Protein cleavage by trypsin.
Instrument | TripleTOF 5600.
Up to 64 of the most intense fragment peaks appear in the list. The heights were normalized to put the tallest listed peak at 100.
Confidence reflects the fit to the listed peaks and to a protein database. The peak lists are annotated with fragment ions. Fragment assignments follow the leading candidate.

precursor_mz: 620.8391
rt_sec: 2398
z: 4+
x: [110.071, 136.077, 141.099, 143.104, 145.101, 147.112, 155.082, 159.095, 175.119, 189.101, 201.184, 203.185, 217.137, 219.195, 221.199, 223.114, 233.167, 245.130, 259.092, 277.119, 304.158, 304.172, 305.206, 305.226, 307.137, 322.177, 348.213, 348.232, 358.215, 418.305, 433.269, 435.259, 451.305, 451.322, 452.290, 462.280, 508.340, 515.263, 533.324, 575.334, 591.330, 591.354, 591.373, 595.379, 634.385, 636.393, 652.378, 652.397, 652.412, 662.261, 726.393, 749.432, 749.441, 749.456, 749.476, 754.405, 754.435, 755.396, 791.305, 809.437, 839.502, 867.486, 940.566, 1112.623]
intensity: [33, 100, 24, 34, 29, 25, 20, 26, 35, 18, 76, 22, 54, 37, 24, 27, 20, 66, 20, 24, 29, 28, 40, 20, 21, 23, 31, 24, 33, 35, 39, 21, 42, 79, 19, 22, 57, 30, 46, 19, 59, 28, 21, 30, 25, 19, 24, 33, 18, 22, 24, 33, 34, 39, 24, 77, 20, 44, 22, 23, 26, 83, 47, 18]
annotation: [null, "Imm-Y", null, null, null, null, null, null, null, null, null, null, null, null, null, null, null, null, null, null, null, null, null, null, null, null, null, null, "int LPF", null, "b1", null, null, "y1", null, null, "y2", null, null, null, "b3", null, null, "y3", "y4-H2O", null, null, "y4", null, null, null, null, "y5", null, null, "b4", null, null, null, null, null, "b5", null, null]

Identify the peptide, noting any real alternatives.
{"(itraq8)-QTGYLPFIFEGSSPGSGK(itraq8)": "secure, 99%"}

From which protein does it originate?
L-arabinokinase (Ahy_B06g085414, A0A444YUF6), residues 964 to 981; the same sequence is also encoded elsewhere (other genes: 1).

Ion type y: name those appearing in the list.
y1, y2, y3, y4 and y5.

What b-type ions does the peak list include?
b1, b3, b4 and b5.